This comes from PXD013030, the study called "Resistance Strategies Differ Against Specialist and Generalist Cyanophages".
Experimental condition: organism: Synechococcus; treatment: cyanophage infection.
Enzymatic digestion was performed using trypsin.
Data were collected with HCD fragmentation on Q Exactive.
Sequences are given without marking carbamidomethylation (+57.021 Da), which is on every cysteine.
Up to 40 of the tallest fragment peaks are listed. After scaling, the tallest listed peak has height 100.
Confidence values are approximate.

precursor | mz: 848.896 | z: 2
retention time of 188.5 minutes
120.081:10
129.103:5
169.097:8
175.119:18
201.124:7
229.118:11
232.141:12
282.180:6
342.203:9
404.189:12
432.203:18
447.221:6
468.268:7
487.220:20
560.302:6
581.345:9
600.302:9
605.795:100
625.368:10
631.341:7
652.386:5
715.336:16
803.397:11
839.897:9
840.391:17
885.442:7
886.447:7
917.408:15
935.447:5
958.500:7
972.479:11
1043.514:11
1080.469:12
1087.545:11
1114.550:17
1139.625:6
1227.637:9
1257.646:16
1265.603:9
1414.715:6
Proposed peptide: (pyro)-QIFDLYSCVRPCR
Confidence in the match: 80%
Identified fragments:
120.081:10 "immonium F"
129.103:5 "?"
169.097:8 "?"
175.119:18 "y1"
201.124:7 "int(DL-CO)"
229.118:11 "int(DL)"
232.141:12 "?"
282.180:6 "?"
342.203:9 "?"
404.189:12 "?"
432.203:18 "y3"
447.221:6 "?"
468.268:7 "?"
487.220:20 "b4"
560.302:6 "?"
581.345:9 "?"
600.302:9 "b5"
605.795:100 "y9²⁺"
625.368:10 "?"
631.341:7 "?"
652.386:5 "?"
715.336:16 "?"
803.397:11 "?"
839.897:9 "precursor-H2O²⁺"
840.391:17 "precursor-NH3²⁺"
885.442:7 "?"
886.447:7 "?"
917.408:15 "y7-NH3"
935.447:5 "?"
958.500:7 "?"
972.479:11 "?"
1043.514:11 "?"
1080.469:12 "y8-NH3"
1087.545:11 "?"
1114.550:17 "?"
1139.625:6 "?"
1227.637:9 "?"
1257.646:16 "?"
1265.603:9 "b10"
1414.715:6 "?"